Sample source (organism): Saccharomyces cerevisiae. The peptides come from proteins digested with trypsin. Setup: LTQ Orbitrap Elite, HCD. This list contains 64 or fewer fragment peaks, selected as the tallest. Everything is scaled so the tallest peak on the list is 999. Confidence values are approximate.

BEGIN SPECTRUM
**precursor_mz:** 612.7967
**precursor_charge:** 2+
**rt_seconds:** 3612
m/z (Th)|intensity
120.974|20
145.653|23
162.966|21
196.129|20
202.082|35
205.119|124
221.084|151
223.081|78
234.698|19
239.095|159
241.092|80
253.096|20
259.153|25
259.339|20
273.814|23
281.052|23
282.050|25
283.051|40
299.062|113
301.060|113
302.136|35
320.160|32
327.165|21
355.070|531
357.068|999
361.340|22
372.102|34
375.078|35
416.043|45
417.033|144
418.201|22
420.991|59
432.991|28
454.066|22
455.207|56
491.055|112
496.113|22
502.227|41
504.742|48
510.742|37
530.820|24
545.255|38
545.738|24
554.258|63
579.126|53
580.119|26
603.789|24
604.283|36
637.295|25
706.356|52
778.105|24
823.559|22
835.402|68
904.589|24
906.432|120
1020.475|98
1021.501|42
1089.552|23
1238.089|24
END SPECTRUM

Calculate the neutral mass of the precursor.
The value is 1223.579 Da, the product of (m/z − 1.00728) and 2.

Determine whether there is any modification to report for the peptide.
No, nothing to report.

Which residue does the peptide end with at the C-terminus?
Valine (V)

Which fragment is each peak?
  205.119 y2
  706.356 b6
  835.402 b7
  418.201 b7^2
  906.432 b8
  1020.475 b9
  510.742 b9^2
  554.258 b10^2
  302.136 y3-NH3
  504.742 y9-H2O^2
  502.227 b9-NH3^2
  545.255 b10-H2O^2
  603.789 p-H2O^2
  604.283 p-NH3^2

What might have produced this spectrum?
TPHEIQEANSV (prob. 0.98)

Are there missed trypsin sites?
Missed sites: 0.